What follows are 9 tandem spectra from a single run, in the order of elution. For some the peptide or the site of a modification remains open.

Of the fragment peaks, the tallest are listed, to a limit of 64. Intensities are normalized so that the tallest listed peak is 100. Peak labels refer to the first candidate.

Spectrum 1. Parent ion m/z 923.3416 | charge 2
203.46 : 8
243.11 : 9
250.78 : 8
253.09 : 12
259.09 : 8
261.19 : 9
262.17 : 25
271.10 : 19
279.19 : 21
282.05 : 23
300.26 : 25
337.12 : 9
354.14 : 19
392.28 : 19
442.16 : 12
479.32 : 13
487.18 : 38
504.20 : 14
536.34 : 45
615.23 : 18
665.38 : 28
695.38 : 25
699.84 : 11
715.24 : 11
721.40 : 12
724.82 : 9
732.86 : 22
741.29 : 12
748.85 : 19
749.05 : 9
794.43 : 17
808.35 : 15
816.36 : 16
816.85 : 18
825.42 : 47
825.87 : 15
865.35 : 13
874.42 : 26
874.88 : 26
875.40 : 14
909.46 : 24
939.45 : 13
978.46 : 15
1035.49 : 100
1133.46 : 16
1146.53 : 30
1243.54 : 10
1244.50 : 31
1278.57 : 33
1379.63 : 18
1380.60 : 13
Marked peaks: 259.09 [int EE] | 261.19 [y2-H2O] | 262.17 [y2-NH3] | 271.10 [b3-H3PO4] | 279.19 [y2] | 282.05 [b2] | 392.28 [y3] | 479.32 [y4] | 487.18 [b5-H3PO4] | 536.34 [y5] | 615.23 [b6-H3PO4] | 665.38 [y6] | 794.43 [y7] | 909.46 [y8] | 978.46 [y9-H3PO4] | 1035.49 [y10-H3PO4] | 1133.46 [y10] | 1243.54 [y11-H2O] | 1244.50 [y11-NH3] | 1278.57 [y12-H3PO4] | 1379.63 [y13-H3PO4]
Peptide candidates:
  NS[Phospho]STDQGS[Phospho]DEEGSLQK[Label:2H(4)] - 90%
  NSS[Phospho]TDQGS[Phospho]DEEGSLQK[Label:2H(4)] - 5%
The doubt is over which residue is modified.
Modified residues: phosphorylation on S2, phosphorylation on S8 and a SILAC label on K16 | Elemental formula: C64H102[2H]4N20O39P2 | Precursor error: +1.8 ppm | Backbone bonds with an ion: 9 of 15 | Protein's organism: Homo sapiens | Residues the ladder does not order: N1-S2, S3-Q6, G7-S8, Q15-K16

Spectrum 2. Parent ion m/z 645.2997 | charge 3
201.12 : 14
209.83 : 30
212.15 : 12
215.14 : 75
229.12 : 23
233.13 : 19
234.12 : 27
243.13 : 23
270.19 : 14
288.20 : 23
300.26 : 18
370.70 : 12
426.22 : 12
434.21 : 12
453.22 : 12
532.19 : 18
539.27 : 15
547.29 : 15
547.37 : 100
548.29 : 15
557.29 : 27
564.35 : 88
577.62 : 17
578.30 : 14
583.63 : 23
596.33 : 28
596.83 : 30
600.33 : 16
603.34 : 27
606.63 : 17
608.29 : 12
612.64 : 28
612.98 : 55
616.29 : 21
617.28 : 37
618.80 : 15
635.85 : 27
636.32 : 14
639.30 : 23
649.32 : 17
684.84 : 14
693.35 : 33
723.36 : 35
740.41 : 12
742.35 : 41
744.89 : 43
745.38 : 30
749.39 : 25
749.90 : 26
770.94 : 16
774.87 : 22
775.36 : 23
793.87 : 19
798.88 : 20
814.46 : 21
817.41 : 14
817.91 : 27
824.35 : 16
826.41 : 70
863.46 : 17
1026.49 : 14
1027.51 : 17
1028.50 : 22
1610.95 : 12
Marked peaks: 270.19 [y2-H2O] | 288.20 [y2] | 370.70 [y6^2] | 426.22 [y7-H2O^2] | 557.29 [y9^2] | 603.34 [y5] | 612.64 [parent-H3PO4^3] | 612.98 [parent-H3PO4^3 isotope] | 616.29 [y15^3] | 617.28 [b11-H3PO4^2] | 636.32 [b6-H2O] | 639.30 [parent-H2O^3] | 723.36 [b7-H3PO4] | 740.41 [y6] | 744.89 [y13-H3PO4^2] | 774.87 [b14-H3PO4^2] | 793.87 [y13^2] | 826.41 [y14-H3PO4^2]
Peptide candidates:
  SPYGSR[Label:13C(6)]S[Phospho]PFEHSVEHK[Label:2H(4)] - 65%
  SPYGS[Phospho]R[Label:13C(6)]SPFEHSVEHK[Label:2H(4)] - 25%
The doubt is over which residue is modified.
Protein's organism: Homo sapiens

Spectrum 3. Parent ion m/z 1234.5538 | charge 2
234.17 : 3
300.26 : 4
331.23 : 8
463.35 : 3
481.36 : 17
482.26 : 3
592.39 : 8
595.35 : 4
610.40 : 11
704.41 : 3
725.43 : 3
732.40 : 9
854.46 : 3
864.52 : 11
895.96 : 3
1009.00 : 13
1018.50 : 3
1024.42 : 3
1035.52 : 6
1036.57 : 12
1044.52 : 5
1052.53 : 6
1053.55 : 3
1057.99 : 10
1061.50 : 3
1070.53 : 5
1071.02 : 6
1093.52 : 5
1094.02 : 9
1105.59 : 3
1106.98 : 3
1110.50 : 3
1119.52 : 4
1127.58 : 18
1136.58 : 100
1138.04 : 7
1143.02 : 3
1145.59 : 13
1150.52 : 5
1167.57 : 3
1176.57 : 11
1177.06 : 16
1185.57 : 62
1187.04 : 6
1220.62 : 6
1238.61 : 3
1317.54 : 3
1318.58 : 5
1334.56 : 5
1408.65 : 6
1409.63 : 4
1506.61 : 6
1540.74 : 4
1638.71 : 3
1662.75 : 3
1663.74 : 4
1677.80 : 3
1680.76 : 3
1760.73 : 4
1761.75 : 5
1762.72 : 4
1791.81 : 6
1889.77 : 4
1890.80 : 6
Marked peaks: 234.17 [int TK[Label:2H(4)]] | 331.23 [int PTK[Label:2H(4)]] | 463.35 [y4-H2O] | 481.36 [y4] | 482.26 [b5] | 592.39 [y5-H2O] | 595.35 [b6] | 610.40 [y5] | 704.41 [a7] | 725.43 [y6] | 732.40 [b7] | 854.46 [y7] | 864.52 [b8] | 1036.57 [b10] | 1052.53 [y9-H3PO4] | 1057.99 [y18-H3PO4^2] | 1093.52 [y19-H3PO4^2] | 1094.02 [y19-H3PO4^2 isotope] | 1105.59 [b11-H3PO4] | 1106.98 [y18^2] | 1110.50 [b20-H3PO4^2] | 1150.52 [y9] | 1167.57 [y10-H3PO4] | 1185.57 [parent-H3PO4^2] | 1220.62 [b12-H3PO4] | 1318.58 [b12] | 1334.56 [y11-H3PO4] | 1506.61 [y13-H3PO4] | 1638.71 [y14-H3PO4] | 1760.73 [b16-H3PO4] | 1761.75 [b16-H3PO4 isotope] | 1889.77 [b17-H3PO4]
Peptide candidates:
  IAAPELHK[Label:2H(4)]GDS[Phospho]DS[Phospho]EEDEPTK[Label:2H(4)]K[Label:2H(4)] - 99%
Modified residues: a SILAC label on K8, phosphorylation on S11, phosphorylation on S13, a SILAC label on K20 and a SILAC label on K21 | Elemental formula: C96H144[2H]12N26O45P2 | Precursor error: -0.6 ppm | Backbone bonds with an ion: 11 of 20 | Protein's organism: Homo sapiens | Residues the ladder does not order: I1-A3, P4-E5, G9-D10, S11-D12, S13-E14, P18-K21

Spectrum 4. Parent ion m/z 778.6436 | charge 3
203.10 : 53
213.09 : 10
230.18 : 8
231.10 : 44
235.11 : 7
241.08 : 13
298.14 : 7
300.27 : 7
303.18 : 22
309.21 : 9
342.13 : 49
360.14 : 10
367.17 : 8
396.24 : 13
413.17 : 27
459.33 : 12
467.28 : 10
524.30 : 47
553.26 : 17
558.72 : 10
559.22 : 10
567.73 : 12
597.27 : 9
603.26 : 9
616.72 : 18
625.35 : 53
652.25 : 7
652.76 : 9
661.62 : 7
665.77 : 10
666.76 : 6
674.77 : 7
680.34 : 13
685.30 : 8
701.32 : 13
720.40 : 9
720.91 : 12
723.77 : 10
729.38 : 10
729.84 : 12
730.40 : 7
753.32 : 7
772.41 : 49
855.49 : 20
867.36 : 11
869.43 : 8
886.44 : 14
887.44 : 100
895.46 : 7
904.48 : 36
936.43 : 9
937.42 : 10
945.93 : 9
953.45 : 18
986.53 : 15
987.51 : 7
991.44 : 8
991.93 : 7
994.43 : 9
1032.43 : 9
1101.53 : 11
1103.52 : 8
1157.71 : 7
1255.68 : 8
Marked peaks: 203.10 [a2] | 213.09 [b2-H2O] | 231.10 [b2] | 309.21 [y3] | 396.24 [y4] | 467.28 [y5] | 524.30 [y6] | 597.27 [b6] | 625.35 [y7] | 685.30 [y13^2] | 753.32 [b8-H3PO4] | 772.41 [y8] | 867.36 [b9-H3PO4] | 869.43 [y9-H2O] | 887.44 [y9] | 1101.53 [y11]
Peptide candidates:
  TEGTAHS[Phospho]SNTS[Phospho]DVDFTGASSAK[Label:2H(4)] - 30%
  TEGTAHSS[Phospho]NTS[Phospho]DVDFTGASSAK[Label:2H(4)] - 25%
  TEGTAHS[Phospho]SNT[Phospho]SDVDFTGASSAK[Label:2H(4)] - 15%
  TEGTAHSS[Phospho]NT[Phospho]SDVDFTGASSAK[Label:2H(4)] - 15%
The doubt is over which residue is modified.
Protein's organism: Homo sapiens

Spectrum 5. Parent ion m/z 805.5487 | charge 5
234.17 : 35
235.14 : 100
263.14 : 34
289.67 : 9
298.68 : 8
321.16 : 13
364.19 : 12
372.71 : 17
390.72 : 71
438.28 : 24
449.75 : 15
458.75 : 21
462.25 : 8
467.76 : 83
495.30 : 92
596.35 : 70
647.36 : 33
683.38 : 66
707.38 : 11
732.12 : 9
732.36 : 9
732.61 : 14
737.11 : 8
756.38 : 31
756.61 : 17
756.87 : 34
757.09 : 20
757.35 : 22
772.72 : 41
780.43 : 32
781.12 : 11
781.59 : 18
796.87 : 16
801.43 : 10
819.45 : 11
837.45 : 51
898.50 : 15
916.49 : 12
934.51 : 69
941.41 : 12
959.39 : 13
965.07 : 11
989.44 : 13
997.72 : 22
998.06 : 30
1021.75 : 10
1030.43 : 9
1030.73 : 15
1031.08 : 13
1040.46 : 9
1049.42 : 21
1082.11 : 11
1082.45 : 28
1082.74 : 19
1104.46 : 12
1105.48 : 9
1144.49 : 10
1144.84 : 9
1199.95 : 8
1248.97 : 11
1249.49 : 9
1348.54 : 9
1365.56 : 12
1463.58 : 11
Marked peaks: 234.17 [int TK[Label:2H(4)]] | 235.14 [a2] | 263.14 [b2] | 289.67 [y6-H2O^2] | 298.68 [y6^2] | 364.19 [b3] | 390.72 [y8^2] | 438.28 [y4] | 458.75 [y10-H2O^2] | 462.25 [int K[Label:2H(4)]DDV] | 467.76 [y10^2] | 495.30 [y5] | 596.35 [y6] | 683.38 [y7] | 780.43 [y8] | 819.45 [y9-H2O] | 837.45 [y9] | 916.49 [y10-H2O] | 934.51 [y10] | 959.39 [b24^3] | 989.44 [b8] | 997.72 [b25^3] | 1030.73 [b26^3] | 1082.11 [b28^3] | 1082.45 [b28^3 isotope] | 1104.46 [b9] | 1248.97 [b21-NH3^2] | 1348.54 [b11] | 1365.56 [b12-H3PO4]
Peptide candidates:
  YVTK[Label:2H(4)]PNS[Phospho]DDEDDGDEK[Label:2H(4)]EDDEEDK[Label:2H(4)]DDVPGPSTGGSLR[Label:13C(6)] - 80%
  YVT[Phospho]K[Label:2H(4)]PNSDDEDDGDEK[Label:2H(4)]EDDEEDK[Label:2H(4)]DDVPGPSTGGSLR[Label:13C(6)] - 5%
The doubt is over which residue is modified.
Protein's organism: Homo sapiens

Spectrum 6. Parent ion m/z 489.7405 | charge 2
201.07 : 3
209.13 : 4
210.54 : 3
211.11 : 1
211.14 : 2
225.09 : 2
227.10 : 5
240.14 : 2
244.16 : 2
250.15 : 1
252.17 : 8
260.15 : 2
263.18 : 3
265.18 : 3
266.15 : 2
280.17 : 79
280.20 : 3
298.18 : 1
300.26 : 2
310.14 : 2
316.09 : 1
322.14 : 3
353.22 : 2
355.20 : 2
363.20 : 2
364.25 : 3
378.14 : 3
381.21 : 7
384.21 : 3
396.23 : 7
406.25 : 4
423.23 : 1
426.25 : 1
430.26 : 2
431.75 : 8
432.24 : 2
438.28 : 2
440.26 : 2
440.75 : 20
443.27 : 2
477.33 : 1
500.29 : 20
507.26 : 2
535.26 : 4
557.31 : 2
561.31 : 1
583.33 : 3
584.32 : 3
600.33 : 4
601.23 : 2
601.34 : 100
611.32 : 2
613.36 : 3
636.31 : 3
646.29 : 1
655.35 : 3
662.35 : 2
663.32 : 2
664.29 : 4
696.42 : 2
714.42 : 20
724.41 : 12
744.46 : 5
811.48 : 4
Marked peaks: 211.14 [int PL] | 263.18 [y2-NH3] | 280.17 [b3-H3PO4] | 280.20 [y2] | 322.14 [int TGY] | 378.14 [b3] | 381.21 [b4-H3PO4] | 406.25 [y7^2] | 426.25 [y3-NH3] | 440.75 [parent-H3PO4^2] | 443.27 [y3] | 500.29 [y4] | 583.33 [y5-H2O] | 584.32 [y5-NH3] | 601.34 [y5] | 696.42 [y6-H2O] | 714.42 [y6] | 811.48 [y7]
Peptide candidates:
  S[Phospho]PLTGYVR[Label:13C(6)] - 99%
Modified residues: phosphorylation on S1 and a heavy SILAC label on R8 | Elemental formula: C34[13C]6H66N11O15P | Precursor error: -1.5 ppm | Backbone bonds with an ion: 6 of 7 | Protein's organism: Homo sapiens | Residues the ladder does not order: V7-R8

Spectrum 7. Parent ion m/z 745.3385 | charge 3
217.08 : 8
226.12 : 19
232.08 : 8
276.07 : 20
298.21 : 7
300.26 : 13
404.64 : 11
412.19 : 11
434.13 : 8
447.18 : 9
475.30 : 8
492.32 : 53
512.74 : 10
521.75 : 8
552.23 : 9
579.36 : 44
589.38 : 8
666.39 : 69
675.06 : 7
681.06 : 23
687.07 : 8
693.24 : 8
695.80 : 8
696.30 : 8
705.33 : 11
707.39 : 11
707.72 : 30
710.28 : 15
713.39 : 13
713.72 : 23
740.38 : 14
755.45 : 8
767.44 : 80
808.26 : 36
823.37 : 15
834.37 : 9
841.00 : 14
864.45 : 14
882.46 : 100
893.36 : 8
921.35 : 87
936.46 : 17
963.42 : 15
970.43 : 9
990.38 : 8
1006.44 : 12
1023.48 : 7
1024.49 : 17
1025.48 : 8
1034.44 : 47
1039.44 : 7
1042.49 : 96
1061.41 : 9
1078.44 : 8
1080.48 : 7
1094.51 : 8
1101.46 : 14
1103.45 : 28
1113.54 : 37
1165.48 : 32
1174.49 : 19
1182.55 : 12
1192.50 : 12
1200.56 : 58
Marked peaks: 217.08 [int DT] | 232.08 [int AC[Carbamidomethyl]] | 276.07 [int C[Carbamidomethyl]D] | 404.64 [b6^2] | 412.19 [b7-H3PO4^2] | 434.13 [int SAC[Carbamidomethyl]D] | 475.30 [y4-NH3] | 492.32 [y4] | 512.74 [y9-H2O^2] | 521.75 [y9^2] | 552.23 [b9-H2O^2] | 579.36 [y5] | 666.39 [y6] | 693.24 [b5] | 710.28 [b6-H3PO4] | 767.44 [y7] | 808.26 [b6] | 823.37 [b7-H3PO4] | 864.45 [y8-H2O] | 882.46 [y8] | 921.35 [b7] | 936.46 [b8-H3PO4] | 1006.44 [a8] | 1023.48 [b9-H3PO4] | 1024.49 [y9-H2O] | 1025.48 [y9-NH3] | 1034.44 [b8] | 1042.49 [y9] | 1094.51 [b10-H3PO4] | 1103.45 [b9-H2O] | 1113.54 [y10] | 1174.49 [b10-H2O] | 1182.55 [y11-H2O] | 1192.50 [b10] | 1200.56 [y11]
Peptide candidates:
  TR[Label:13C(6)]S[Phospho]M[Oxidation]DDLLSAC[Carbamidomethyl]DTSSPLTR[Label:13C(6)] - 80%
  T[Phospho]R[Label:13C(6)]SM[Oxidation]DDLLSAC[Carbamidomethyl]DTSSPLTR[Label:13C(6)] - 10%
The doubt is over which residue is modified.
Protein's organism: Homo sapiens

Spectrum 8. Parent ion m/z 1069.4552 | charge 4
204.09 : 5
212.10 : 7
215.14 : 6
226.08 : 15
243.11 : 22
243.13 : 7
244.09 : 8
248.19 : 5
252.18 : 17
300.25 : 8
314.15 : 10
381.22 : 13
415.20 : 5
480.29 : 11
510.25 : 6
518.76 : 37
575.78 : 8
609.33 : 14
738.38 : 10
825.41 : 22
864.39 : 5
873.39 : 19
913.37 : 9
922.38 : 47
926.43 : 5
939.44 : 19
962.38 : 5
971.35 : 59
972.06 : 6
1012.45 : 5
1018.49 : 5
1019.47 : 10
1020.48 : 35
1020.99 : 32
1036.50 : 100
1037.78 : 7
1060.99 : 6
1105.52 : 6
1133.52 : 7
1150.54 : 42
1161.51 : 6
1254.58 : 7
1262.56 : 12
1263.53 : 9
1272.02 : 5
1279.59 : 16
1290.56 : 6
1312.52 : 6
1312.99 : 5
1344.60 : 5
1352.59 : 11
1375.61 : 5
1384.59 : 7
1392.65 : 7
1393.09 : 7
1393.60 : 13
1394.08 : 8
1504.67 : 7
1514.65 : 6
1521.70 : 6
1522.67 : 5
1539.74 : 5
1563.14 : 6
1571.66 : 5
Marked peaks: 212.10 [int NP] | 215.14 [int TI] | 226.08 [b2-NH3] | 243.11 [b2] | 243.13 [int IE] | 244.09 [int DQ] | 252.18 [y2] | 314.15 [b3] | 381.22 [y3] | 415.20 [b4] | 480.29 [y4] | 510.25 [y9-NH3^2] | 518.76 [y9^2] | 575.78 [y10^2] | 609.33 [y5] | 738.38 [y6] | 825.41 [y7] | 939.44 [y8] | 1018.49 [y9-H2O] | 1019.47 [y9-NH3] | 1020.48 [y18-NH3^2] | 1036.50 [y9] | 1133.52 [y10-NH3] | 1150.54 [y10] | 1262.56 [y11-NH3] | 1272.02 [b23-H3PO4^2] | 1279.59 [y11] | 1312.52 [b23-NH3^2] | 1392.65 [y12] | 1393.09 [b25-H3PO4^2] | 1393.60 [b25-H3PO4^2 isotope] | 1504.67 [y13-NH3] | 1521.70 [y13] | 1563.14 [b27^2]
Peptide candidates:
  NQATS[Phospho]ATSEK[Label:2H(4)]DNDDDQS[Phospho]DK[Label:2H(4)]GTYTIELENPNSEEVEAR[Label:13C(6)] - 10%
  NQATSATS[Phospho]EK[Label:2H(4)]DNDDDQS[Phospho]DK[Label:2H(4)]GTYTIELENPNSEEVEAR[Label:13C(6)] - 10%
  NQATS[Phospho]ATS[Phospho]EK[Label:2H(4)]DNDDDQSDK[Label:2H(4)]GTYTIELENPNSEEVEAR[Label:13C(6)] - 10%
  NQATSAT[Phospho]SEK[Label:2H(4)]DNDDDQS[Phospho]DK[Label:2H(4)]GTYTIELENPNSEEVEAR[Label:13C(6)] - 5%
  something else - 65%
The doubt is over which residue is modified.

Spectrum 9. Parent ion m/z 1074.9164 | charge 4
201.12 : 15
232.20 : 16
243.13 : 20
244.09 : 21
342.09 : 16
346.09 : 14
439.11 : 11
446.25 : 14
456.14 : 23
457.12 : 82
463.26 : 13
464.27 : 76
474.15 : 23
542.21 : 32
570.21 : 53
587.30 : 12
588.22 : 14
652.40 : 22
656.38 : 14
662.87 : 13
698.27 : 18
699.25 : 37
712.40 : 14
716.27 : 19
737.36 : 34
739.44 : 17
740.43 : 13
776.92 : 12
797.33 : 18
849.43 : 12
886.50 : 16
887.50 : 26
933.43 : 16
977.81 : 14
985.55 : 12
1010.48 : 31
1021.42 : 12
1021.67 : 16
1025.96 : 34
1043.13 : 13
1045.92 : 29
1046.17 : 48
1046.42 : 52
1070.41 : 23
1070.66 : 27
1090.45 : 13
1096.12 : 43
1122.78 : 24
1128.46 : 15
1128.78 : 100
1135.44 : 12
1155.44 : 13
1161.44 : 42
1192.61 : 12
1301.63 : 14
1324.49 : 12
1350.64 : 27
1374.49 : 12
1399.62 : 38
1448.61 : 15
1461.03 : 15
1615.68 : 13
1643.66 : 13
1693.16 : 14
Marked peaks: 244.09 [b2] | 342.09 [b3-NH3] | 346.09 [int DDD] | 446.25 [y4-H2O] | 456.14 [b4-H2O] | 457.12 [b4-NH3] | 464.27 [y4] | 474.15 [b4] | 570.21 [b5-NH3] | 698.27 [b6-H2O] | 699.25 [b6-NH3] | 716.27 [b6] | 737.36 [y7] | 797.33 [b7-H2O] | 1070.41 [parent-H2O^4] | 1070.66 [parent-NH3^4] | 1161.44 [y29^3] | 1374.49 [y13-H3PO4]
Peptide candidates:
  QDDDLEVPAYEDIFR[Label:13C(6)]DEEEDEEHS[Phospho]GNDS[Phospho]DGSEPSEK[Label:2H(4)] - 45%
  QDDDLEVPAY[Phospho]EDIFR[Label:13C(6)]DEEEDEEHSGNDS[Phospho]DGSEPSEK[Label:2H(4)] - 5%
  QDDDLEVPAYEDIFR[Label:13C(6)]DEEEDEEHSGNDS[Phospho]DGS[Phospho]EPSEK[Label:2H(4)] - 5%
  something else - 45%
The doubt is over which residue is modified.

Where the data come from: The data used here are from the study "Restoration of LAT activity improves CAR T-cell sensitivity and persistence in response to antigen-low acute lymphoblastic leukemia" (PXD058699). The sample originates from Homo sapiens. Recorded for this sample: strain: Jurkat (CD22BBz CAR clone) co-incubated with NALM6; material: cells; time: 15 min co-incubation; extract: phosphopeptides (TiO2 and Fe-NTA enrichment); fraction: high pH fraction 5. Proteins were digested with trypsin. Instrument and fragmentation method: Q Exactive HF-X, HCD.